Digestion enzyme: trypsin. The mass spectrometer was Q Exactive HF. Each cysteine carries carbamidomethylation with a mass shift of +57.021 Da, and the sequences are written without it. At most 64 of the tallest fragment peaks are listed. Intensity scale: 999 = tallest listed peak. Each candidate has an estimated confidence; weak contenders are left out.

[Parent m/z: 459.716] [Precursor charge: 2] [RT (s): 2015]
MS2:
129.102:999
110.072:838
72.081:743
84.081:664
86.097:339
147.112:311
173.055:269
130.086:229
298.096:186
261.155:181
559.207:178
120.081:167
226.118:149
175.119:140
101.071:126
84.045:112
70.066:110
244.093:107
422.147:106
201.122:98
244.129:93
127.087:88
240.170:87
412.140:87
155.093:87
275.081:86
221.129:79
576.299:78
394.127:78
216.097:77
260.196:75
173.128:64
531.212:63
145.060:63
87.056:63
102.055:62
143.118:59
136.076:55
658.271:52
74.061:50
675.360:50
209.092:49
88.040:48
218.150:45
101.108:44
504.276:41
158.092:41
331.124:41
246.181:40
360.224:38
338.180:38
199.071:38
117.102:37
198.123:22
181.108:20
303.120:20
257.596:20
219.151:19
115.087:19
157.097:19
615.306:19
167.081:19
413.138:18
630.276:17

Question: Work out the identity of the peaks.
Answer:
147.112 y1 +K
261.155 y2 +N
360.224 y3 +V
298.096 b2 +HC
412.140 b3 +N
559.207 b4 +F
658.271 b5 +V
129.102 y1-18
130.086 y1-17
244.129 y2-17
394.127 b3-18
531.212 a4
630.276 a5
422.147 int. CNF
72.081 Imm-V
84.081 Imm-K-17
87.056 Imm-N
101.108 Imm-K
110.072 Imm-H
120.081 Imm-F

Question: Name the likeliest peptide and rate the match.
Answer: HCNFVNK 95%

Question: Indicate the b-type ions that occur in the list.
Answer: b2, b3, b4 and b5.

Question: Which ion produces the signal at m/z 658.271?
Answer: m/z 658.271 represents b5, namely the first 5 residues (HCNFV), charge 1+.

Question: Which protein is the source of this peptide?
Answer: Peroxidase (LOC100804829, A0A0R0I2M6), residues 324 to 330; it is shared, with other genes numbering 3.